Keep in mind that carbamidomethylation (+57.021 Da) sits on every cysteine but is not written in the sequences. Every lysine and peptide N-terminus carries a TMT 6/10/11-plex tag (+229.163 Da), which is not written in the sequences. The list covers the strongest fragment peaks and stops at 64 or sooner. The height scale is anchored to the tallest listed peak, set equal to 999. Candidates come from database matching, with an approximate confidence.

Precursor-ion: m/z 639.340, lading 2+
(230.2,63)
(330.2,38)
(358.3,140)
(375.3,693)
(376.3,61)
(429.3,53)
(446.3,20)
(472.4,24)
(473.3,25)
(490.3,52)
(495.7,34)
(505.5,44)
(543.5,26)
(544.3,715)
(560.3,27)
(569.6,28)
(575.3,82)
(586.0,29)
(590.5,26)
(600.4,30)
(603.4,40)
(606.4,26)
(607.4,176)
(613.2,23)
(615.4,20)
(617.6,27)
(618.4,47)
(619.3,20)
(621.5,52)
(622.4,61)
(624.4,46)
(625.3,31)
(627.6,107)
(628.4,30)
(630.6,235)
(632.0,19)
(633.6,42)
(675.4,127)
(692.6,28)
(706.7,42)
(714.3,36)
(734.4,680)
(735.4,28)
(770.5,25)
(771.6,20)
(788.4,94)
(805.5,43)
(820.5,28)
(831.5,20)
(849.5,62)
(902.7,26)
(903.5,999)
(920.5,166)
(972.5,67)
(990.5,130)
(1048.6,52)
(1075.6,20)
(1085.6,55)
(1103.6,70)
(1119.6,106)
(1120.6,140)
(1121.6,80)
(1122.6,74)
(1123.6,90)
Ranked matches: {"QADMLDSLR": "firm, 99%"}
Theoretical neutral mass: 1276.6648 Da
From protein: Transformation/transcription domain-associated protein (TRRAP, Q9Y4A5)
Position in protein: 1821-1829
Neutral mass: 1276.665 Da
Residues whose order the peaks leave open: none
Fragment matches:
(230.2,63) n/a
(330.2,38) a1
(358.3,140) b1
(375.3,693) y3
(376.3,61) y3+i
(429.3,53) b2
(446.3,20) n/a
(472.4,24) n/a
(473.3,25) y4-17
(490.3,52) y4
(495.7,34) n/a
(505.5,44) n/a
(543.5,26) n/a
(544.3,715) b3
(560.3,27) n/a
(569.6,28) n/a
(575.3,82) n/a
(586.0,29) n/a
(590.5,26) n/a
(600.4,30) n/a
(603.4,40) y5
(606.4,26) n/a
(607.4,176) n/a
(613.2,23) n/a
(615.4,20) n/a
(617.6,27) n/a
(618.4,47) n/a
(619.3,20) n/a
(621.5,52) n/a
(622.4,61) n/a
(624.4,46) n/a
(625.3,31) n/a
(627.6,107) n/a
(628.4,30) n/a
(630.6,235) p-18^2
(632.0,19) n/a
(633.6,42) n/a
(675.4,127) b4
(692.6,28) n/a
(706.7,42) n/a
(714.3,36) n/a
(734.4,680) y6
(735.4,28) y6+i
(770.5,25) b5-18
(771.6,20) n/a
(788.4,94) b5
(805.5,43) n/a
(820.5,28) n/a
(831.5,20) y7-18
(849.5,62) y7
(902.7,26) n/a
(903.5,999) b6
(920.5,166) y8
(972.5,67) b7-18
(990.5,130) b7
(1048.6,52) n/a
(1075.6,20) a8
(1085.6,55) b8-18
(1103.6,70) b8
(1119.6,106) n/a
(1120.6,140) n/a
(1121.6,80) n/a
(1122.6,74) n/a
(1123.6,90) n/a

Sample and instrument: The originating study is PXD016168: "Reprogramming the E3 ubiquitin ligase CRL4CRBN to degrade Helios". In terms of species, the sample is from Homo sapiens. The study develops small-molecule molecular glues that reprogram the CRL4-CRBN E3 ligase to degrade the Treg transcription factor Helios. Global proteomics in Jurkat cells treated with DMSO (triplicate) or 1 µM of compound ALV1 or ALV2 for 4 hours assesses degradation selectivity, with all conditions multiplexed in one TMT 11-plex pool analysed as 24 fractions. Experimental condition: run type: fraction series; strain: Jurkat; material: cells; health: T-cell acute lymphoblastic leukemia cell line; time: 4 hours; tmt channels: vehicle (DMSO) x3, ALV1 1 µM, ALV2 1 µM; fraction: 9. For digestion, trypsin was used. Instrument used: Orbitrap Fusion Lumos. Fragmentation used: CID. Fragment masses are of low resolution, good to about 0.5 m/z.